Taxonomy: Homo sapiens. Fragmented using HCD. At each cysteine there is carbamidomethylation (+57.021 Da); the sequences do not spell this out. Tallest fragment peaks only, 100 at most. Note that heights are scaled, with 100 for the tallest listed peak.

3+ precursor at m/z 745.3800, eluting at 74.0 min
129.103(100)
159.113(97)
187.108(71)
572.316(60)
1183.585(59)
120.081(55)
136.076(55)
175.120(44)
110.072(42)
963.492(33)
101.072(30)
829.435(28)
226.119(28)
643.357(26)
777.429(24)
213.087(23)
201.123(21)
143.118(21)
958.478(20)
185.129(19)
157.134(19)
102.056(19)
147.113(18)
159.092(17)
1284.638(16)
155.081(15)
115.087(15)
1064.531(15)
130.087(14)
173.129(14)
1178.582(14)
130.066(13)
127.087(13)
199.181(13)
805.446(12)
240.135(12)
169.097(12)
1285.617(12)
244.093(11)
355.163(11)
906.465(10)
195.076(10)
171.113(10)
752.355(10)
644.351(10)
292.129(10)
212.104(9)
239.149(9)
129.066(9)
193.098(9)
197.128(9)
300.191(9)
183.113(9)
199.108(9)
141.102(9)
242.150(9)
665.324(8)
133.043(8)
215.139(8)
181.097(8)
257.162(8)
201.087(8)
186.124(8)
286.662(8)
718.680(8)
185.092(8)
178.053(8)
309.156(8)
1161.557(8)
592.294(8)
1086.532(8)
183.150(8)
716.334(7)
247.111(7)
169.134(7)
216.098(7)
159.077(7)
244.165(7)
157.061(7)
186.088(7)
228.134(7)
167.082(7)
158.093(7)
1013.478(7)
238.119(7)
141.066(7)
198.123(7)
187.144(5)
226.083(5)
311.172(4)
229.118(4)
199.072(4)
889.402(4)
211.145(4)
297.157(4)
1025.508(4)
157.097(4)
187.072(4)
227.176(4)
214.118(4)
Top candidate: SVLSSGYQKTPQEWAPQTAR (confidence 0.99)
Mods: none | Precursor error: +2.4 ppm | Backbone bonds with an ion: 10 of 19 | Protein match: Torsin-1A-interacting protein 1 (TOR1AIP1, Q5JTV8) | Position in protein: 277-296 | Species: Homo sapiens | Neutral mass: 2233.118 Da
Assigned peaks: imm. Q (101.072), imm. E (102.056), imm. Y (136.076), y1-NH3 (158.093), imm. W (159.092), a2 (159.113), b2-H2O (169.097), y1 (175.120), b2 (187.108), y5^2 (286.662), internal APQ (297.157), b3 (300.191), internal PQE (355.163), y5 (572.316), y10^2 (592.294), y6 (643.357), y7 (829.435), y8 (958.478), y9 (1086.532), y10 (1183.585), y11 (1284.638)